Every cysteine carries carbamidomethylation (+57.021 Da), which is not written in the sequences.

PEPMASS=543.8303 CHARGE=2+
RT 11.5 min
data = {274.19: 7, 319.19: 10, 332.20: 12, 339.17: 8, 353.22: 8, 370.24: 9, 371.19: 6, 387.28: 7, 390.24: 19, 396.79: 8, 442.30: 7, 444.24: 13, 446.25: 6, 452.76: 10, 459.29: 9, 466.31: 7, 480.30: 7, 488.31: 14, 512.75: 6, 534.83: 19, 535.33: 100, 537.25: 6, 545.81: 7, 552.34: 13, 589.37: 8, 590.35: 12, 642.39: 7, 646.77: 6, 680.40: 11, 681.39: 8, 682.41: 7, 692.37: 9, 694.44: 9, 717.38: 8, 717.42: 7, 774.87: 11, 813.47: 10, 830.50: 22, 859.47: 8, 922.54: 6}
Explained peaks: {"488.31": "y(4)", "589.37": "y(5)", "717.42": "y(6)", "830.50": "y(7)", "370.24": "b(3)", "813.47": "y(7)-17", "353.22": "b(3)-17", "480.30": "b(4)-18", "680.40": "b(6)-18", "681.39": "b(6)-17", "922.54": "b(8)-18", "534.83": "precursor-18^2+", "535.33": "precursor-17^2+"}
Assignment: QKLQTVLEK, 99%
PTMs: none; Matched intensity: 49%; Neutral mass: 1085.646 Da; Order taken from the database: Q1-K2, V6-K9

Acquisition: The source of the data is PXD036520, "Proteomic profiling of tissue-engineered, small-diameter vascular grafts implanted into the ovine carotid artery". In terms of species, the sample is from Ovis aries. Proteomic profiling of biodegradable small-diameter tissue-engineered vascular grafts explanted from the sheep carotid artery after long-term implantation, to find molecular signatures of graft remodelling or failure. Grafts are compared with intact contralateral carotid arteries from the same animals. Proteolysis was carried out with trypsin. Data acquired on timsTOF Pro.